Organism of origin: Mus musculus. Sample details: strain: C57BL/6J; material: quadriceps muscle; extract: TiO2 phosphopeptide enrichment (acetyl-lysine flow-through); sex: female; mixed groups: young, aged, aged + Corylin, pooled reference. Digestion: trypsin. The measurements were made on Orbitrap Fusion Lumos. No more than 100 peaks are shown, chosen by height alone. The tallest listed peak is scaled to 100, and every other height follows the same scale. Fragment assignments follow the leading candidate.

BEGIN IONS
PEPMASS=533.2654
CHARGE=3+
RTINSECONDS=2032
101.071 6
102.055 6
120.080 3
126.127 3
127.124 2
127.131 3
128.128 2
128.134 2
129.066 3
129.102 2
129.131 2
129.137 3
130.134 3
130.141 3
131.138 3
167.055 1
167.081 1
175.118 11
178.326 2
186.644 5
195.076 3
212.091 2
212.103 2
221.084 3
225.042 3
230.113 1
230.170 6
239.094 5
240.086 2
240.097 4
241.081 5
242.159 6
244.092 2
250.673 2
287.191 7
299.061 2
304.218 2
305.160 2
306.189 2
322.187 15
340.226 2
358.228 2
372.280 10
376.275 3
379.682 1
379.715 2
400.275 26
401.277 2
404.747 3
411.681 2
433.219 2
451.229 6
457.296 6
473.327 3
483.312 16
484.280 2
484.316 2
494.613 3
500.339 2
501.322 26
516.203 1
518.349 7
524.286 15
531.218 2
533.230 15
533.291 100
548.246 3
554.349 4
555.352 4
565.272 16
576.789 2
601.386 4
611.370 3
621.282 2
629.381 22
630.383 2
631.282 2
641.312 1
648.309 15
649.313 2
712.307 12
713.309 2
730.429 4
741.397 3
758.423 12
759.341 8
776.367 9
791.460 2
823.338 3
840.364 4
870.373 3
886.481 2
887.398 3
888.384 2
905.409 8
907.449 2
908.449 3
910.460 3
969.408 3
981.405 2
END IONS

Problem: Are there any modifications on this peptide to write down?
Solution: Yes, the peptide bears a TMT 6/10/11-plex tag on the N-terminus and oxidation on M7.

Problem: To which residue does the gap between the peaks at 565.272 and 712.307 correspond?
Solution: They sit 147.035 apart, and that matches methionine (M) with oxidation (residue mass 147.035).

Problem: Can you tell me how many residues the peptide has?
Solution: Its length is 11 residues.

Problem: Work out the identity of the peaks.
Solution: [(101.071, "Q immonium"), (102.055, "E immonium"), (120.080, "F immonium"), (126.127, "reporter ion"), (127.124, "reporter ion"), (127.131, "reporter ion"), (128.128, "reporter ion"), (128.134, "reporter ion"), (129.131, "reporter ion"), (129.137, "reporter ion"), (130.134, "reporter ion"), (130.141, "reporter ion"), (131.138, "reporter ion"), (175.118, "y1"), (212.103, "TQ-H2O internal"), (230.113, "TQ internal"), (230.170, "tag ion"), (244.092, "NE internal"), (287.191, "b1"), (305.160, "y2-NH3"), (322.187, "y2"), (372.280, "a2"), (400.275, "b2"), (401.277, "b2 M+1"), (411.681, "y6-H2O++"), (433.219, "y3-H2O"), (451.229, "y3"), (473.327, "a3"), (483.312, "b3-H2O"), (484.316, "b3-H2O M+1"), (501.322, "b3"), (548.246, "y4-NH3"), (565.272, "y4"), (601.386, "a4"), (611.370, "b4-H2O"), (629.381, "b4"), (630.383, "b4 M+1"), (648.309, "y5-CH4SO"), (649.313, "y5-CH4SO M+1"), (712.307, "y5"), (713.309, "y5 M+1"), (730.429, "a5"), (741.397, "b5-NH3"), (758.423, "b5"), (776.367, "y6-CH4SO"), (823.338, "y6-NH3"), (840.364, "y6"), (886.481, "b6"), (905.409, "y7-CH4SO"), (969.408, "y7")]

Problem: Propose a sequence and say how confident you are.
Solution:
  [+229.1629]-GITQEQM[+15.9949]NEFR (0.99)

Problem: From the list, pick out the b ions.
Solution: b1, b2, b3, b4, b5 and b6.